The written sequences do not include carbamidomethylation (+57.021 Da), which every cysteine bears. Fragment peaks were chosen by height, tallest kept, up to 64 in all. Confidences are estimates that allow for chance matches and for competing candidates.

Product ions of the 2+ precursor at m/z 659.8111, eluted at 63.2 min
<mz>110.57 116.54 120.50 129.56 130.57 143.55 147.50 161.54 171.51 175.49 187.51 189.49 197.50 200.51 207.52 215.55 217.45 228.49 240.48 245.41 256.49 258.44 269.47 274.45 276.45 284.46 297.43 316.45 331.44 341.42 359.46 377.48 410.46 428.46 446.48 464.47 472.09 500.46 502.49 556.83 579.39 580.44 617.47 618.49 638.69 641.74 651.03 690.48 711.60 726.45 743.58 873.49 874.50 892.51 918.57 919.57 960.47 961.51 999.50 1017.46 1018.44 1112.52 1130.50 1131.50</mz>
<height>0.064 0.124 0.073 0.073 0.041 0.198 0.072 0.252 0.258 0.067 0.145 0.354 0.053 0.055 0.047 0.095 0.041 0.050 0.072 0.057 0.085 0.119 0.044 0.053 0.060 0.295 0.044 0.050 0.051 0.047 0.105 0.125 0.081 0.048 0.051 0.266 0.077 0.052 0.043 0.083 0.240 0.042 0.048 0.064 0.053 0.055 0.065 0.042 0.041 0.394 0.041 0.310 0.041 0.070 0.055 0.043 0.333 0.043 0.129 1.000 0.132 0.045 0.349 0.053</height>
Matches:
#1 STLGSFFDSTEK: firm, 99%
PTMs: none
Intensity explained: 60%
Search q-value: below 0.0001
Residues the ladder does not order: S1-T2, E11-K12
Fragment assignments: 189.49: b2, 274.45: a3, 276.45: y2, 284.46: b3-H2O, 331.44: a4, 341.42: b4-H2O, 359.46: b4, 377.48: y3, 464.47: y4, 556.83: y10-H2O^2+, 579.39: y5, 580.44: y5 M+1, 651.03: precursor-H2O^2+, 726.45: y6, 873.49: y7, 874.50: y7 M+1, 960.47: y8, 961.51: y8 M+1, 999.50: y9-H2O, 1017.46: y9, 1018.44: y9 M+1, 1112.52: y10-H2O, 1130.50: y10, 1131.50: y10 M+1

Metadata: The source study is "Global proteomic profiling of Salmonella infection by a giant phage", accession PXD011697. Source species: Salmonella phage SPN3US. The sample: material: cells; medium: M9CA medium with glucose. Proteins were subjected to digestion with trypsin. Measurements were performed with Orbitrap Fusion Lumos as the instrument. MS2 resolution: low (0.5 m/z tolerance).